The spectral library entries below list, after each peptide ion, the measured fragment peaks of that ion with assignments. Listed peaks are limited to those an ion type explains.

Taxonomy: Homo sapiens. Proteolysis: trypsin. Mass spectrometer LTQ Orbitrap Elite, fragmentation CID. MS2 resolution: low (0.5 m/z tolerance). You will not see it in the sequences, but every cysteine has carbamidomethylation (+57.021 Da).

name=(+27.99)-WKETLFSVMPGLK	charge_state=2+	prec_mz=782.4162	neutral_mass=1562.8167
'414.3' '81' y4
'454.4' '23' b3-H2O
'472.4' '41' b3
'545.2' '70' y5
'546.1' '17' y5 M+1
'658.4' '17' a5
'668.5' '30' b5-H2O
'675.4' '20' y12++
'686.3' '27' b5
'731.6' '49' y7
'833.5' '18' b6
'878.6' '100' y8
'879.7' '34' y8 M+1
'991.6' '68' y9
'992.7' '27' y9 M+1
'1001.6' '27' b8-H2O
'1019.7' '14' b8
'1092.7' '48' y10
'1093.8' '38' y10 M+1
'1132.7' '20' b9-H2O
'1133.6' '16' b9-H2O M+1
'1221.9' '43' y11
'1222.8' '33' y11 M+1
Chance of being right: 0.85